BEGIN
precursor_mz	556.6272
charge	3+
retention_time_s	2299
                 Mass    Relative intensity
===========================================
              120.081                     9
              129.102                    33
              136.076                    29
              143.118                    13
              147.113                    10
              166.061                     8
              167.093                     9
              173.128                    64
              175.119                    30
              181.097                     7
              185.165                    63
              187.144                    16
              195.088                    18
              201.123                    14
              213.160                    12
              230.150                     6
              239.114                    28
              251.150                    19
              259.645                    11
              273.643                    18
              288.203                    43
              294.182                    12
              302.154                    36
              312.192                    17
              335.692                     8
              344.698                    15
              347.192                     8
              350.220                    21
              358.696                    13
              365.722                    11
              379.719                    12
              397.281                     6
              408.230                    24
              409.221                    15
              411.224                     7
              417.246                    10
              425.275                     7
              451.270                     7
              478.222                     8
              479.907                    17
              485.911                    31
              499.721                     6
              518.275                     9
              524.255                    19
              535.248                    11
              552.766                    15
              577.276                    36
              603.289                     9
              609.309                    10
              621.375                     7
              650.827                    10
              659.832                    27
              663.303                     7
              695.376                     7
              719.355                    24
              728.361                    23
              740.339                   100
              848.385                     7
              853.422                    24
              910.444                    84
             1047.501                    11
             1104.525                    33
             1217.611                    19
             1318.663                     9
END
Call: VLHTIGHGIYC(+57.02)EIR (99%)
PTMs: carbamidomethylation on C11 | Chemical formula: C74H118N22O20S | Precursor error: -0.9 ppm | Matched intensity: 66% | Bond coverage: 12 of 13 | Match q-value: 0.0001 | Protein match: Uridine kinase (Ferpe_0373, H9UAH0)
Identified fragments:
immonium Y 136.076
int. GH-CO 167.093
y1 175.119
a2 185.165
int. GH 195.088
b2 213.160
int. HT 239.114
int. LH 251.150
y2 288.203
b3 350.220
b7(2+) 379.719
b8(2+) 408.230
int. HTIG 409.221
y3 417.246
b4 451.270
y12(3+) 485.911
y8(2+) 524.255
y9(2+) 552.766
y4 577.276
y10(2+) 609.309
b6 621.375
y11-H2O(2+) 650.827
y11(2+) 659.832
y12-H2O(2+) 719.355
y12(2+) 728.361
y5 740.339
y6 853.422
y7 910.444
y8 1047.501
y9 1104.525
y10 1217.611
y11 1318.663

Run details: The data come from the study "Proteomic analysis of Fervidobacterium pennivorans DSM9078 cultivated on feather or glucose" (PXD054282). The sample was sourced from Fervidobacterium pennivorans DSM 9078. The peptides result from digestion with trypsin. Which instrument? Orbitrap Exploris 480.